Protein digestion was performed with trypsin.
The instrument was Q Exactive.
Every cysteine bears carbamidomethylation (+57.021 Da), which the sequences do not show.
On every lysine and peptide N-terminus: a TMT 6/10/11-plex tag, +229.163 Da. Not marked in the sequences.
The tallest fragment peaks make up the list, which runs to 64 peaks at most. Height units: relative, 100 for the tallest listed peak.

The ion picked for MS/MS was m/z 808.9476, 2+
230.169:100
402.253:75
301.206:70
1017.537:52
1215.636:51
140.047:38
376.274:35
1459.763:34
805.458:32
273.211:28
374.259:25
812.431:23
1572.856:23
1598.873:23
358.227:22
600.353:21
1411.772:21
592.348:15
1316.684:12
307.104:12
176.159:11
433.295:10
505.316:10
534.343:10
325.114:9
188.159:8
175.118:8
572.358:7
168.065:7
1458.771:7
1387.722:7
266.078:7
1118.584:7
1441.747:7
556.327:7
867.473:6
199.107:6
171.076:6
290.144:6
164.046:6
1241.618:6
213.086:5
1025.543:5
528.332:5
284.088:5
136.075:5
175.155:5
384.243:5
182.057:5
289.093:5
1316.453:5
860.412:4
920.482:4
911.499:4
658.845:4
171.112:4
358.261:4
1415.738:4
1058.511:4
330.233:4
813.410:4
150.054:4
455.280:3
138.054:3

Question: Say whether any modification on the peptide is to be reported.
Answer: No, there is none to report.

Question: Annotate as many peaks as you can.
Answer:
- 376.27: y1 +K
- 505.32: y2 +E
- 592.35: y3 +S
- 805.46: y5 +VN
- 920.48: y6 +D
- 1017.54: y7 +P
- 1118.58: y8 +T
- 1215.64: y9 +P
- 1316.68: y10 +T
- 658.85: y10^2
- 301.21: b1 +A
- 402.25: b2 +T
- 600.35: b4 +PT
- 812.43: b6 +PD
- 911.50: b7 +V
- 1025.54: b8 +N
- 1241.62: b10 +SE
- 358.26: y1-18
- 384.24: b2-18
- 273.21: a1
- 374.26: a2
- 572.36: a4
- 171.11: internal TP-28
- 199.11: internal TP
- 213.09: internal PD
- 230.17: whole tag

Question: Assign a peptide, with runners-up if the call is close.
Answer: ATPTPDVNSEK
Confidence in the match: high
Competing matches: none

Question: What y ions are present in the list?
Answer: y1, y2, y3, y5, y6, y7, y8, y9 and y10.

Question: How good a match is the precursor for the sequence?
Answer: Error -1.0 ppm vs. calculated m/z 808.9484.

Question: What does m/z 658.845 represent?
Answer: The signal at m/z 658.845 corresponds to y10^2, namely the last 10 residues (TPTPDVNSEK), charge 2+.

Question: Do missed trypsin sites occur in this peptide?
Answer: No missed cleavages.